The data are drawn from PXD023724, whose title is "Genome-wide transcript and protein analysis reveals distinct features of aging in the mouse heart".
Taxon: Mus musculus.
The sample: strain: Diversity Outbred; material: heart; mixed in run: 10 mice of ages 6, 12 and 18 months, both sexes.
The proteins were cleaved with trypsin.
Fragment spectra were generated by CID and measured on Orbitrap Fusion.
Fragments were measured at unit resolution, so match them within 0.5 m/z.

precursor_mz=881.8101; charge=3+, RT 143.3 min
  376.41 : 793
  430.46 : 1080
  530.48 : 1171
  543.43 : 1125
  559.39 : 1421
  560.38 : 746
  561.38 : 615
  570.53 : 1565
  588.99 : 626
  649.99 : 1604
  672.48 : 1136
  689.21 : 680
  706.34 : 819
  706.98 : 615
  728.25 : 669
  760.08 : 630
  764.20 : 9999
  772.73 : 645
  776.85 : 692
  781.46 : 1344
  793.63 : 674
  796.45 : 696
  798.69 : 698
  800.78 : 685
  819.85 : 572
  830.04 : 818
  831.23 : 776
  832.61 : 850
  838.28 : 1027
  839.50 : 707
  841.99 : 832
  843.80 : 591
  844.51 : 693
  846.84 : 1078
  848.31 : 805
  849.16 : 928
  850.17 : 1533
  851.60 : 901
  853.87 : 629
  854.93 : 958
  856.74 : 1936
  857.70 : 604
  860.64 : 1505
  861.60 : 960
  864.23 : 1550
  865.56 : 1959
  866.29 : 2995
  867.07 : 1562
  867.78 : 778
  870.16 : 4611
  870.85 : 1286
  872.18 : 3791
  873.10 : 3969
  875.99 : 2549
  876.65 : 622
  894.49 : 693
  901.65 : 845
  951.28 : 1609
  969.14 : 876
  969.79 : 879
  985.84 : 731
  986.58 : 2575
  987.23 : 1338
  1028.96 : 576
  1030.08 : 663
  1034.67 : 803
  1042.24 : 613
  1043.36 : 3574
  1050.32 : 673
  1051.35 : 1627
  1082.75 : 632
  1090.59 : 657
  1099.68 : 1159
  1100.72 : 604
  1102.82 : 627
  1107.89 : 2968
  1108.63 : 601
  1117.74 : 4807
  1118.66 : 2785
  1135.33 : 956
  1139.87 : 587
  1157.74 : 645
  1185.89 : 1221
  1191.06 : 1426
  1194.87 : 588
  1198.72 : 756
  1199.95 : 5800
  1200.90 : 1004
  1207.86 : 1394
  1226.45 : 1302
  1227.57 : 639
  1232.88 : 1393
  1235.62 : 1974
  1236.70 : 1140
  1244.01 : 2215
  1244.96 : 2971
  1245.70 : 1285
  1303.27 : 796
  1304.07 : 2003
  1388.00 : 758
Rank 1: unidentified
Precursor neutral mass: 2642.408 Da